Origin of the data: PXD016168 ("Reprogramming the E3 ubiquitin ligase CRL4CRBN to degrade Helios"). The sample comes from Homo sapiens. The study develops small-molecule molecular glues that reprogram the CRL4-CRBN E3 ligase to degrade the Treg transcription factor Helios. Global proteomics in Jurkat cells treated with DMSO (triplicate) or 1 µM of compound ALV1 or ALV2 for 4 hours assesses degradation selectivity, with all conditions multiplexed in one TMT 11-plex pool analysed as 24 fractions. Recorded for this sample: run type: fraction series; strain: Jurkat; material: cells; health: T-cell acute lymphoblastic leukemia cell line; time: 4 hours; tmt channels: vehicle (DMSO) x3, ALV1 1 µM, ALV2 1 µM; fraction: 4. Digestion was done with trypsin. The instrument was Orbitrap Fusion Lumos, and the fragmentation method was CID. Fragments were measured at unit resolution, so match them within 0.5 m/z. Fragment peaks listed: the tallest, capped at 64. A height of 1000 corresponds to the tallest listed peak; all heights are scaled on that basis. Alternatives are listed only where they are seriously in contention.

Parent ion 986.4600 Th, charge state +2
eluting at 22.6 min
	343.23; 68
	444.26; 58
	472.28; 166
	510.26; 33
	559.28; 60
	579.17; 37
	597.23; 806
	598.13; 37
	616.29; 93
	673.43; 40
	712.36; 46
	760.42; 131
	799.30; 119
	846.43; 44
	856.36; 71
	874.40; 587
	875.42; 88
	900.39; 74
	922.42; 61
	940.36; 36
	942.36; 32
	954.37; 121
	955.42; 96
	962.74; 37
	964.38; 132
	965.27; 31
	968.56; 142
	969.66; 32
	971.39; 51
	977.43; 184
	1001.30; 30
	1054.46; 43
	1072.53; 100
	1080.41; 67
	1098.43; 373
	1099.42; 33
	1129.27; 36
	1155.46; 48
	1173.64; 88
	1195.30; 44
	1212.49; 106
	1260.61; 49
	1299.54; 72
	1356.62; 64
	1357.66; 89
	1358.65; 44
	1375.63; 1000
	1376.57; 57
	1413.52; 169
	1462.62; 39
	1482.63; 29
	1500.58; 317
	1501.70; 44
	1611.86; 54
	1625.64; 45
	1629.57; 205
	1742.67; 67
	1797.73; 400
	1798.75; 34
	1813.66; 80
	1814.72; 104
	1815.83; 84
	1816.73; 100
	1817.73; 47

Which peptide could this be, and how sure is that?
[+229.1629]-LESGGSNPTTSDSYGDR [very strong]

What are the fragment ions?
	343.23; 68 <b1>
	444.26; 58 <a2>
	472.28; 166 <b2>
	510.26; 33 <y4>
	559.28; 60 <b3>
	579.17; 37 <y5-18>
	597.23; 806 <y5>
	598.13; 37 <y5 isotope>
	616.29; 93 <b4>
	673.43; 40 <b5>
	712.36; 46 <y6>
	760.42; 131 <b6>
	799.30; 119 <y7>
	846.43; 44 <a7>
	856.36; 71 <b7-18>
	874.40; 587 <b7>
	875.42; 88 <b7 isotope>
	900.39; 74 <y8>
	922.42; 61 <unassigned>
	940.36; 36 <unassigned>
	942.36; 32 <unassigned>
	954.37; 121 <b8-17>
	955.42; 96 <unassigned>
	962.74; 37 <unassigned>
	964.38; 132 <unassigned>
	965.27; 31 <unassigned>
	968.56; 142 <unassigned>
	969.66; 32 <unassigned>
	971.39; 51 <b8>
	977.43; 184 <precursor-18^2+>
	1001.30; 30 <y9>
	1054.46; 43 <b9-18>
	1072.53; 100 <b9>
	1080.41; 67 <y10-18>
	1098.43; 373 <y10>
	1099.42; 33 <y10 isotope>
	1129.27; 36 <unassigned>
	1155.46; 48 <b10-18>
	1173.64; 88 <b10>
	1195.30; 44 <unassigned>
	1212.49; 106 <y11>
	1260.61; 49 <b11>
	1299.54; 72 <y12>
	1356.62; 64 <y13>
	1357.66; 89 <b12-18>
	1358.65; 44 <unassigned>
	1375.63; 1000 <b12>
	1376.57; 57 <b12 isotope>
	1413.52; 169 <y14>
	1462.62; 39 <b13>
	1482.63; 29 <y15-18>
	1500.58; 317 <y15>
	1501.70; 44 <y15 isotope>
	1611.86; 54 <unassigned>
	1625.64; 45 <b14>
	1629.57; 205 <y16>
	1742.67; 67 <unassigned>
	1797.73; 400 <b16>
	1798.75; 34 <b16 isotope>
	1813.66; 80 <unassigned>
	1814.72; 104 <unassigned>
	1815.83; 84 <unassigned>
	1816.73; 100 <unassigned>
	1817.73; 47 <unassigned>

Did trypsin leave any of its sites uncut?
Missed sites: 0.